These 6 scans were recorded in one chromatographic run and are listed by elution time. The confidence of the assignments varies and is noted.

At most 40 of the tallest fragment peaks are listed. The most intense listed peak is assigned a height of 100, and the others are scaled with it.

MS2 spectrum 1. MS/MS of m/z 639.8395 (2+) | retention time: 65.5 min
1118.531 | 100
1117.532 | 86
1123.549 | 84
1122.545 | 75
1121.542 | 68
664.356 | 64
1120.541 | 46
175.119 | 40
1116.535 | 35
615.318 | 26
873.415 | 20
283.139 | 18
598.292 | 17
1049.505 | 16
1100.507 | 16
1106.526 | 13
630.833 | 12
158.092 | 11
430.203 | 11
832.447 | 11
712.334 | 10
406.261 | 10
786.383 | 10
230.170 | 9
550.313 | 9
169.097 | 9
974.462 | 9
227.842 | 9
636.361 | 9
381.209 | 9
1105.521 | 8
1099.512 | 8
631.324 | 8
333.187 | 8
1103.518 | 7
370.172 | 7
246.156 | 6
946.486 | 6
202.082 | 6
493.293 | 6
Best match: [TMTpro]-TSGNPANSAR
Confidence: 99%
Not ruled out: none
Molecular formula: C45[13C]7H88N16[15N]2O19
Fragment annotation: 175.119: y1, 246.156: y2, 333.187: y3, 615.318: y6, 786.383: y8, 873.415: y9, 406.261: b1, 493.293: b2, 550.313: b3, 664.356: b4, 832.447: b6, 946.486: b7, 158.092: y1-NH3, 430.203: y4-NH3, 598.292: y6-NH3, 712.334: y7-NH3, 636.361: a4, 630.833: precursor-H2O^2+, 631.324: precursor-NH3^2+, 283.139: int NPA, 370.172: int PANS

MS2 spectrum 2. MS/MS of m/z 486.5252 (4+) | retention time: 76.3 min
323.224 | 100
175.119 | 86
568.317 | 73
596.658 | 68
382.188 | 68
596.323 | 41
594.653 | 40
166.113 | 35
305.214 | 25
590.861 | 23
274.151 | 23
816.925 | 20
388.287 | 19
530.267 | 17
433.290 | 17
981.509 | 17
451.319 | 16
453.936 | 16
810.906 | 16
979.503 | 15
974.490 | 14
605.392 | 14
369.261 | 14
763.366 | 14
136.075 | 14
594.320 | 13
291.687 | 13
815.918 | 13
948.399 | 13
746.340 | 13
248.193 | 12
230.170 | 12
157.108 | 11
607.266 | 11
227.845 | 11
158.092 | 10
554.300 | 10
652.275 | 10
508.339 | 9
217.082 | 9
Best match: [TMTpro]-K[TMTpro]QLSDSESERR
Confidence: 99%
Not ruled out: none
Molecular formula: C68[13C]14H141N21[15N]4O28
Fragment annotation: 175.119: y1, 166.113: y2^2+, 274.151: y4^2+, 763.366: y6, 382.188: y6^2+, 369.261: b1^2+, 433.290: b2^2+, 590.861: b5^2+, 157.108: y1-H2O, 158.092: y1-NH3, 530.267: y4-NH3, 746.340: y6-NH3, 948.399: y8-NH3, 305.214: tag ion

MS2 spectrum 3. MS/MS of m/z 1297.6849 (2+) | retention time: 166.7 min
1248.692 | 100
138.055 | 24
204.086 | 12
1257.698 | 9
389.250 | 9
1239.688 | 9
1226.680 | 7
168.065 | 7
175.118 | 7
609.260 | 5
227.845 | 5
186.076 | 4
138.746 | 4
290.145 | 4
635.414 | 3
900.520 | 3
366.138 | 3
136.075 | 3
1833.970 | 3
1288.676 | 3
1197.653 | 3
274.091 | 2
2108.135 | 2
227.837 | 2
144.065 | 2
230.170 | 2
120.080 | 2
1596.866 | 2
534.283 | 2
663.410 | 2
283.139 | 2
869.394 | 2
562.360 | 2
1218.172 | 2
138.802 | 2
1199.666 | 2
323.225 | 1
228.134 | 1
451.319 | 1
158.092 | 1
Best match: [TMTpro]-TRTPAS[Phospho]INATPANINLADLTR
Confidence: 50%
Not ruled out: [TMTpro]-TRTPASINAT[Phospho]PANINLADLTR, 35%
Fragment annotation under the best match: 175.118: y1, 389.250: y3, 1197.653: y11, 1596.866: y15, 562.360: b2, 663.410: b3, 158.092: y1-NH3, 1833.970: y18-H3PO4, 900.520: b6-H3PO4, 2108.135: b18-H3PO4, 635.414: a3, 1248.692: precursor-H3PO4^2+, 1288.676: precursor-H2O^2+, 228.134: int IN, 283.139: int PAN

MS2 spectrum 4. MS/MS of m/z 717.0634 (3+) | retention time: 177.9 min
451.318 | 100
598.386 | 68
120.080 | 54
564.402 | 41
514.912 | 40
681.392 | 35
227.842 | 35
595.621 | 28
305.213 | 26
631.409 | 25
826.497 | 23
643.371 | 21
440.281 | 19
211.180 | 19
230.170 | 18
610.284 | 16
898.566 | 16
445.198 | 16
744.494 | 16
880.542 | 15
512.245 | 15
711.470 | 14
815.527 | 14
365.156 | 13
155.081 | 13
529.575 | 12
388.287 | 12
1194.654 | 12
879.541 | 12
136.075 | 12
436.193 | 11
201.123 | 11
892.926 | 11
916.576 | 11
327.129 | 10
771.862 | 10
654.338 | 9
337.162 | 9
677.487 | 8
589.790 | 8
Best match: [TMTpro]-VIGGIATIANSES[Phospho]TK[TMTpro]
Confidence: 40%
Not ruled out: [TMTpro]-VIGGIATIANSEST[Phospho]K[TMTpro], 30%; [TMTpro]-VIGGIATIANS[Phospho]ESTK[TMTpro], 20%
Fragment annotation under the best match: 451.318: y1, 631.409: b4, 744.494: b5, 815.527: b6, 916.576: b7, 898.566: b7-H2O, 305.213: tag ion

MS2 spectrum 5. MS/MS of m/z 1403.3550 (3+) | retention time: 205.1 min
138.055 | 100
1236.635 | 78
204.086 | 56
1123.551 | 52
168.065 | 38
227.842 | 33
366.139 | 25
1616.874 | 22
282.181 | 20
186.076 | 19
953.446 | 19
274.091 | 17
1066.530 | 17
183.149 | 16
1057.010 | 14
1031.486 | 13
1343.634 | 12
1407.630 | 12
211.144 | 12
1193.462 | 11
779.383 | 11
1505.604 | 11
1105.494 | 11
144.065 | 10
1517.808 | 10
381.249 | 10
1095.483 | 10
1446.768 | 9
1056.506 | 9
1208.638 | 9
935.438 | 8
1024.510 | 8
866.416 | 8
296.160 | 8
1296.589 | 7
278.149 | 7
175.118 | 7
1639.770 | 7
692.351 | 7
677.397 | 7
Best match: [TMTpro]-ENSGSSSIGIPIAVPTPSPPTIGPAAPGSAPGS[Phospho]QYGTM[Oxidation]TR
Confidence: 35%
Not ruled out: [TMTpro]-ENSGSSSIGIPIAVPTPSPPTIGPAAPGSAPGSQYGT[Phospho]M[Oxidation]TR, 30%; [TMTpro]-ENSGSSSIGIPIAVPTPSPPTIGPAAPGSAPGSQYGTM[Oxidation]T[Phospho]R, 25%
Fragment annotation under the best match: 175.118: y1, 1193.462: y10, 1505.604: y14, 1105.494: y22^2+, 1296.589: y26^2+, 692.351: b4, 779.383: b5, 866.416: b6, 953.446: b7, 1066.530: b8, 1123.551: b9, 1236.635: b10, 1446.768: b12, 1517.808: b13, 1616.874: b14, 1095.483: y10-H3PO4, 1407.630: y14-H3PO4, 1056.506: y22-H3PO4^2+, 935.438: b7-H2O, 1208.638: a10, 183.149: int IP-CO, 211.144: int IP, 278.149: int PTP-H2O, 282.181: int PIA, 296.160: int PTP, 381.249: int IGIP, 1057.010: y22-H3PO4^2+ isotope

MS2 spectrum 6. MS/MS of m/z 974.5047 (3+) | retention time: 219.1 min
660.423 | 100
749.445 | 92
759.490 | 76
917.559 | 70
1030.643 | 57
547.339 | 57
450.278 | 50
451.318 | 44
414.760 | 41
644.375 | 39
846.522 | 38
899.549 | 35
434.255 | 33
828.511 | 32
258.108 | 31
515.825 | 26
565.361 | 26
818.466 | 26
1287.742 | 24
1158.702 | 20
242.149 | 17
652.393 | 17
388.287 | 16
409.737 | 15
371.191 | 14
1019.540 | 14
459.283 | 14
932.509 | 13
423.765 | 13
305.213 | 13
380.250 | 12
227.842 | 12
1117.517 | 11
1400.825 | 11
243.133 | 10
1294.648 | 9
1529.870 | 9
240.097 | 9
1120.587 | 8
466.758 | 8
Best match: [TMTpro]-ELLVSALQELESSTSNS[Phospho]PSNK[TMTpro]
Confidence: 99%
Not ruled out: none
Molecular formula: C109[13C]14H208N27[15N]4O47P
Fragment annotation: 451.318: y1, 565.361: y2, 652.393: y3, 749.445: y4, 1117.517: y7, 434.255: b1, 547.339: b2, 660.423: b3, 759.490: b4, 846.522: b5, 917.559: b6, 1030.643: b7, 1158.702: b8, 1287.742: b9, 1400.825: b10, 1529.870: b11, 818.466: y5-H3PO4, 409.737: y5-H3PO4^2+, 932.509: y6-H3PO4, 466.758: y6-H3PO4^2+, 1019.540: y7-H3PO4, 1120.587: y8-H3PO4, 1294.648: y10-H3PO4, 828.511: b5-H2O, 899.549: b6-H2O, 240.097: int QE-H2O, 242.149: int LQ, 243.133: int EL, 258.108: int QE, 371.191: int LQE, 305.213: tag ion

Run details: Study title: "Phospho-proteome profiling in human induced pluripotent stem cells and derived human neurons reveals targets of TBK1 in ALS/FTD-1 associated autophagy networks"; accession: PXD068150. Species sampled: Homo sapiens. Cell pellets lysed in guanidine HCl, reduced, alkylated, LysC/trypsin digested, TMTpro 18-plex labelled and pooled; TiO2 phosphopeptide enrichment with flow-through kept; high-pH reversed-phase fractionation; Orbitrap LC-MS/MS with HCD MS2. The sample: method: TMTpro 18-plex, Orbitrap HCD MS2. The peptides result from digestion with trypsin. Fragmentation mode: HCD.